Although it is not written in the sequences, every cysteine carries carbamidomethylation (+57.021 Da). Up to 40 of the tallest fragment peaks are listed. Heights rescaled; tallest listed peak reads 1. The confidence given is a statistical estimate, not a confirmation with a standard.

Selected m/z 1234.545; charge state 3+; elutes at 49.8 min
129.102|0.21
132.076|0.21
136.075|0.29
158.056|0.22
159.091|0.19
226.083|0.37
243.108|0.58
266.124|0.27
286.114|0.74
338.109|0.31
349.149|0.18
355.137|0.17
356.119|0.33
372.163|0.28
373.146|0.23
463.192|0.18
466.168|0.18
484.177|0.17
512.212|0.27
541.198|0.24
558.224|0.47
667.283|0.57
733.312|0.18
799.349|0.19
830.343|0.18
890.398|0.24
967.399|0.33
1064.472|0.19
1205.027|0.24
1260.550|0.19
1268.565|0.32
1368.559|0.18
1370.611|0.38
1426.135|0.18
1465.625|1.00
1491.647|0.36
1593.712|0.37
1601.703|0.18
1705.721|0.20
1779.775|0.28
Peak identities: y(11) = 1465.625; b(2) = 286.114; int(NQ) = 243.108; y(5) = 667.283; b(5) = 558.224; y(12) = 1593.712; b(3)-17 = 356.119; y(7) = 967.399; y(20)-17^2 = 1268.565; Imm-Y = 136.075; int(WGQ) = 372.163; int(QH) = 266.124; y(4)-18 = 512.212; b(5)-17 = 541.198; b(3) = 373.146; b(1) = 158.056; b(20)^2 = 1260.550; int(PWSQHY) = 799.349; Imm-W = 159.091; int(QGY) = 349.149; int(QGYN) = 463.192; y(6) = 830.343; y(11)^2 = 733.312; y(10) = 1368.559; b(3)-18 = 355.137; b(4)-17 = 484.177
ID: [+43.0058]-NQSQGYNQWQQGQFWGQKPWSQHYHQGYY
Chance of being right: 90%
Chemical formula: C169H217N49O48 | Bonds covered: 11 of 28 | Protein's organism: Homo sapiens | Neutral mass: 3700.613 Da

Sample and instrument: Species of origin: Homo sapiens. Recorded for this sample: clinical group: histologically normal; time: fetal; material: testis; extract: basic reversed-phase peptide fractionation; method: basic reversed-phase fractionation, LTQ Orbitrap Elite; fraction: 23. Fragmentation mode: HCD.